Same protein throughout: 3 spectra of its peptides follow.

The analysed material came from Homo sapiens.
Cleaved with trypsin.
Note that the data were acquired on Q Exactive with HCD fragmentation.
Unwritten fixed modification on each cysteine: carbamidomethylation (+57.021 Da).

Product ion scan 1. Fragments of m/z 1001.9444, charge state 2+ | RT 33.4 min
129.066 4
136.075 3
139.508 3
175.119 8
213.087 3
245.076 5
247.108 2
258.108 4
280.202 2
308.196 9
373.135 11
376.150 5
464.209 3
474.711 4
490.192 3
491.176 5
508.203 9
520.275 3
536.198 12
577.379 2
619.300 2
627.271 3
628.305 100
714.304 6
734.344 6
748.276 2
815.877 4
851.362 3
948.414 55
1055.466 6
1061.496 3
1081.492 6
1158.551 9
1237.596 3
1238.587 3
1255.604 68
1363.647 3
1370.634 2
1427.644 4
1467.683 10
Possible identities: {"GAEDYPDPPIPHSYSSDR": 0.99}
Annotated peaks: 175.119: y1, 464.209: y4, 627.271: y5, 714.304: y6, 851.362: y7, 948.414: y8, 1061.496: y9, 1158.551: y10, 1255.604: y11, 628.305: y11^2+, 1370.634: y12, 1467.683: y13, 734.344: y13^2+, 815.877: y14^2+, 129.066: b2, 258.108: b3, 373.135: b4, 536.198: b5, 748.276: b7, 1055.466: b10, 1237.596: y11-18, 1238.587: y11-17, 619.300: y11-18^2+, 508.203: a5, 213.087: PD internal, 245.076: ED internal, 308.196: PPI internal, 376.150: DYP internal, 491.176: DYPD internal, 520.275: PDPPI internal, 136.075: imm Y

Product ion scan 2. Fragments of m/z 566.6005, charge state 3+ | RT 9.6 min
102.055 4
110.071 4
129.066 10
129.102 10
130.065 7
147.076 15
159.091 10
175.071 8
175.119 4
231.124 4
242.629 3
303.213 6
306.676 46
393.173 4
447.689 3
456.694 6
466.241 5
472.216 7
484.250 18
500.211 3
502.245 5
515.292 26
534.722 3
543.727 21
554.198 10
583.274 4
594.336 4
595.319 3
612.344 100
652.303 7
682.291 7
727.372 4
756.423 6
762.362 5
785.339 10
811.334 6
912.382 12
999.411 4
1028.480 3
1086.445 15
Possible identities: {"SSTEKHDWDPPDRK": 0.99}
Annotated peaks: 303.213: y2, 515.292: y4, 612.344: y5, 306.676: y5^2+, 727.372: y6, 1028.480: y8, 583.274: y9^2+, 762.362: y12^2+, 175.071: b2, 785.339: b7, 393.173: b7^2+, 1086.445: b9, 543.727: b9^2+, 129.102: y1-18, 594.336: y5-18, 595.319: y5-17, 652.303: b6-18, 534.722: b9-18^2+, 147.076: a2, 466.241: PPDR internal, 554.198: HDWD internal, 102.055: imm E, 110.071: imm H, 159.091: imm W

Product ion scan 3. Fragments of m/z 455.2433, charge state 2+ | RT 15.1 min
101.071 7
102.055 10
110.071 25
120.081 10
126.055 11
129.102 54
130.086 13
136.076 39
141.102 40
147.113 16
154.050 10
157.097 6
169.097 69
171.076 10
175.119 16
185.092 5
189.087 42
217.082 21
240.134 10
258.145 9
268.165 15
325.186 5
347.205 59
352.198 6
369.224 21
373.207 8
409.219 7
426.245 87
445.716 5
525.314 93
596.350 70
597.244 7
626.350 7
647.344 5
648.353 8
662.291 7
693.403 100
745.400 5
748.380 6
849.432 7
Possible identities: {"SEPAVGPPR": 0.99}
Annotated peaks: 175.119: y1, 369.224: y3, 426.245: y4, 525.314: y5, 596.350: y6, 693.403: y7, 347.205: y7^2+, 217.082: b2, 352.198: y3-17, 409.219: y4-17, 189.087: a2, 129.102: VG-28 internal, 141.102: PA-28 internal, 157.097: VG internal, 169.097: PA internal, 268.165: PAV internal, 325.186: PAVG internal, 102.055: imm E

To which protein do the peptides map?
Sorbin and SH3 domain-containing protein 2 (SORBS2, O94875).

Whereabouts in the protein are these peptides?
SSTEKHDWDPPDRK (186-199), SEPAVGPPR (259-267), GAEDYPDPPIPHSYSSDR (1003-1020).

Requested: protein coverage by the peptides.
In residues: 41 of 1100, or 4%.